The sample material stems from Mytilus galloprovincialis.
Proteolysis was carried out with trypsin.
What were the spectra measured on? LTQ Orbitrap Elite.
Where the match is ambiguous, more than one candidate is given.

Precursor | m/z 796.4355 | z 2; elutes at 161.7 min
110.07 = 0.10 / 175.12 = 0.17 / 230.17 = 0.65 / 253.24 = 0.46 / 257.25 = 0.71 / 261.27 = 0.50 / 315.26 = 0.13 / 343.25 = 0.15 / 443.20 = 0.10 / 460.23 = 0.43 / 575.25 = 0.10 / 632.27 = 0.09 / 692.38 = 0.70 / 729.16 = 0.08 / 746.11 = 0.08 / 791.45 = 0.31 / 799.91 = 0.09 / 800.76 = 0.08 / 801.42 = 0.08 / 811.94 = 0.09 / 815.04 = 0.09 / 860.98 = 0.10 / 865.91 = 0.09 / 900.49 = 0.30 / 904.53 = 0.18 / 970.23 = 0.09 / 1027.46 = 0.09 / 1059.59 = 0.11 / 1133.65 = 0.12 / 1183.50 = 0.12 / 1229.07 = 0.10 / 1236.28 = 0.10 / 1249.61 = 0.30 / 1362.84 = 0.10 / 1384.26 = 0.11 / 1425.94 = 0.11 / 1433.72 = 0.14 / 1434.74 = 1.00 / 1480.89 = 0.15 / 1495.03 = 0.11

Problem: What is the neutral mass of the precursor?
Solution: That works out to 1590.856 Da: (m/z − 1.00728) × 2.

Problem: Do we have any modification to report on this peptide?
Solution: Modified: yes (a TMT 6/10/11-plex tag on the N-terminus).

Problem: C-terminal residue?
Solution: Arginine, written R.

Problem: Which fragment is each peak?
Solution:
175.12  y1 +R
460.23  y4 +NGN
575.25  y5 +D
801.42  y7 +LI
900.49  y8 +V
343.25  b1 +[TMT6plex]-L
692.38  b4 +FSD
791.45  b5 +V
904.53  b6 +L
443.20  y4-17
315.26  a1
230.17  intact tag

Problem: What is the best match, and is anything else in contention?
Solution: [TMT6plex]-LFSDVLIDNGNR
Posterior probability: 99%
Could also be: -

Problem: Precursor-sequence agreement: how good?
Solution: Calculation gives m/z 796.4357, hence an error of -0.3 ppm.